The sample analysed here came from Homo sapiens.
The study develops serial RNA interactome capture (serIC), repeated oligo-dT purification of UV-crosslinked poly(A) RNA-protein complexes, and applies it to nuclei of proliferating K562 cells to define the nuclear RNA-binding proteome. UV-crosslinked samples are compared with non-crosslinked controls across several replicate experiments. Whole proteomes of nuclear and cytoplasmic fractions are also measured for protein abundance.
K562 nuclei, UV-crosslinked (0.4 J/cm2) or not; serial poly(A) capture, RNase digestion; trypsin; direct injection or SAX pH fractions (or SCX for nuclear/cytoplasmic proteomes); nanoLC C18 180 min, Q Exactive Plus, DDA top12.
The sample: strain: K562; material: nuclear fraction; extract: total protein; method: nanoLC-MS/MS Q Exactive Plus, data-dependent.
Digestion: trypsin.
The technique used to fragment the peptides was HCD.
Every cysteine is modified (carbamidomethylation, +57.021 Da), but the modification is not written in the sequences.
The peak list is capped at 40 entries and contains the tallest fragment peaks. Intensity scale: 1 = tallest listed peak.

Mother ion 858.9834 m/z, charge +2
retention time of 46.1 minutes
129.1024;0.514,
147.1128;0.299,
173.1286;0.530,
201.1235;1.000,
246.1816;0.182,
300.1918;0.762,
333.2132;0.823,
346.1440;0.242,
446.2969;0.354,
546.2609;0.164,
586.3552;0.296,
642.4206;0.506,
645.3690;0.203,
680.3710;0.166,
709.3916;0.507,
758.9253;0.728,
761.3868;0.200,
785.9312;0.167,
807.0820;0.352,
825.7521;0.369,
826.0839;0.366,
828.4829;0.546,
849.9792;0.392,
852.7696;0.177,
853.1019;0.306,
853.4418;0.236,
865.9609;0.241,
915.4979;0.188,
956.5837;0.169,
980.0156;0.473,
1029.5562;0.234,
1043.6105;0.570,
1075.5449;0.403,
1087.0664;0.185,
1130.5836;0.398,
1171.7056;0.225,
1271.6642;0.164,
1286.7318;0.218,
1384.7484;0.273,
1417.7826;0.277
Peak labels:
* 201.1235 = b2
* 333.2132 = y3
* 300.1918 = b3
* 758.9253 = y14 2+
* 1043.6105 = y10
* 828.4829 = y8
* 173.1286 = a2
* 129.1024 = y1-H2O
* 709.3916 = y13 2+
* 642.4206 = y6
* 1075.5449 = b10
* 849.9792 = prec-H2O 2+
* 446.2969 = y4
* 147.1128 = y1
* 586.3552 = y11 2+
* 1417.7826 = y13
* 1384.7484 = b13
* 346.1440 = internal VMD
* 1171.7056 = y11
* 1286.7318 = y12
* 761.3868 = b7
* 246.1816 = y2
* 956.5837 = y9
* 785.9312 = b15 2+
* 1271.6642 = b12
* 546.2609 = b5
Possible sequences: {"TVVMDKSKGEPVISVK": "high, 99%"}
Protein match: Scaffold attachment factor B2 (SAFB2, Q14151) | Residues: 571-586 | Measured neutral mass: 1715.952 Da | Residues whose order the peaks leave open: T1-V2, G9-E10, P11-V12